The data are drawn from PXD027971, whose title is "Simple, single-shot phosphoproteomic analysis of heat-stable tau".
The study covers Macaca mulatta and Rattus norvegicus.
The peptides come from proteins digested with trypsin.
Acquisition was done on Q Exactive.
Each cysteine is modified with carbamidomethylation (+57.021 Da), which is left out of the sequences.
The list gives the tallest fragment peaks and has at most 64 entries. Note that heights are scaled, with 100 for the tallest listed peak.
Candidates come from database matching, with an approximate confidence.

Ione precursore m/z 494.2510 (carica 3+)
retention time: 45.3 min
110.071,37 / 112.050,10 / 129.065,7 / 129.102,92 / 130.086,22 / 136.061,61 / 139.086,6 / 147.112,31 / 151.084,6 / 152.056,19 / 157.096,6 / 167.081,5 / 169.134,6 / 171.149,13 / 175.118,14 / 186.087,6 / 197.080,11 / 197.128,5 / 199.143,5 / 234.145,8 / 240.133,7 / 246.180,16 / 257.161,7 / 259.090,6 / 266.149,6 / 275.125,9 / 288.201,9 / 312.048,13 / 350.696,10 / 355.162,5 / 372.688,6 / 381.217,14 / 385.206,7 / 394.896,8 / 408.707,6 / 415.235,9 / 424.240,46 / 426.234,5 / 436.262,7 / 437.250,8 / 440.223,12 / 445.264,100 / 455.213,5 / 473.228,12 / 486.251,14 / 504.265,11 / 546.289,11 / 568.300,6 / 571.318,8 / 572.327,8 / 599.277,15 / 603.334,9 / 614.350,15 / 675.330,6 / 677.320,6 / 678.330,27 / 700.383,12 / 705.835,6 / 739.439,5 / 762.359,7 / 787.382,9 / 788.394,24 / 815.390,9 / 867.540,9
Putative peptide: KEEVKS(ph)PVEEVK
Probability correct: 90%
Chemical formula: C61H106N15O25P
Monoisotopic mass: 1479.7222 Da
Precursor error: +6.1 ppm
Explained intensity: 27%
Bond coverage: 7 of 11
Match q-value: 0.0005
Taxon: Rattus norvegicus
Measured neutral mass: 1479.731 Da
Residues whose order the peaks leave open: K1-V4
Ions assigned:
129.10 → y1-H2O+
147.11 → y1+
130.09 → y1-NH3+
246.18 → y2+
614.35 → b5+
486.25 → b4+
700.38 → y6+
504.27 → y4+
350.70 → y6++
603.33 → y5+
385.21 → y7-H3PO4++
240.13 → b2-H2O+